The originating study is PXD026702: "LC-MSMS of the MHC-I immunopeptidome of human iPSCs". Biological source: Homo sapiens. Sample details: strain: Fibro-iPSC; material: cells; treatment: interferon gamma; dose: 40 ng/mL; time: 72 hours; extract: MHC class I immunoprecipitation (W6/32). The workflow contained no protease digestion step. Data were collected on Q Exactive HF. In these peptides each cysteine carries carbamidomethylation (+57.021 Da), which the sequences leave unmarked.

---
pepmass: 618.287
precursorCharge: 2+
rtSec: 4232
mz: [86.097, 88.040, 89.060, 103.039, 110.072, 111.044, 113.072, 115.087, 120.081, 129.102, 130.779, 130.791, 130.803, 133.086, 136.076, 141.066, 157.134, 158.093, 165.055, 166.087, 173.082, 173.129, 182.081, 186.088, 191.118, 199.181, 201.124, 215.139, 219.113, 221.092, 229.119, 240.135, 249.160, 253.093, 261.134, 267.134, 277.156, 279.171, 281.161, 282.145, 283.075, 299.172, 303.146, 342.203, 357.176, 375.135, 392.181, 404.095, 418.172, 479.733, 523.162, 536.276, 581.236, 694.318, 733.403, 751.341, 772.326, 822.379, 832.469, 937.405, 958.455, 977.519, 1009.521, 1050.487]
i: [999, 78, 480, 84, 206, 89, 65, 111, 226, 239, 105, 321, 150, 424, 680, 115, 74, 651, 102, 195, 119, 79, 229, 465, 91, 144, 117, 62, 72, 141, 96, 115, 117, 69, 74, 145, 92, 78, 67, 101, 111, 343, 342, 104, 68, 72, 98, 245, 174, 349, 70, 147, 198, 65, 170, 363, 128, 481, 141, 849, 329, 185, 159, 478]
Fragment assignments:
  166.087 y1 +F
  303.146 y2 +H
  418.172 y3 +D
  581.236 y4 +Y
  694.318 y5 +L
  751.341 y6 +G
  822.379 y7 +A
  937.405 y8 +D
  1050.487 y9 +L
  186.088 b2 +NA
  299.172 b3 +L
  281.161 b3-H2O
  282.145 b3-NH3
  158.093 a2
  201.124 int LD-CO
  229.119 int LD
  249.160 int LY-CO
  253.093 int DH
  277.156 int LY
  357.176 int LDAG
  392.181 int LYD
  86.097 immonium L/I
  88.040 immonium D
  110.072 immonium H
  120.081 immonium F
  136.076 immonium Y
Interpretation: NALDAGLYDHF 99%
Modifications: none
Elemental formula: C56H78N14O18
Monoisotopic mass: 1234.5619 Da
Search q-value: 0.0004
Organism: Homo sapiens
Neutral mass: 1234.559 Da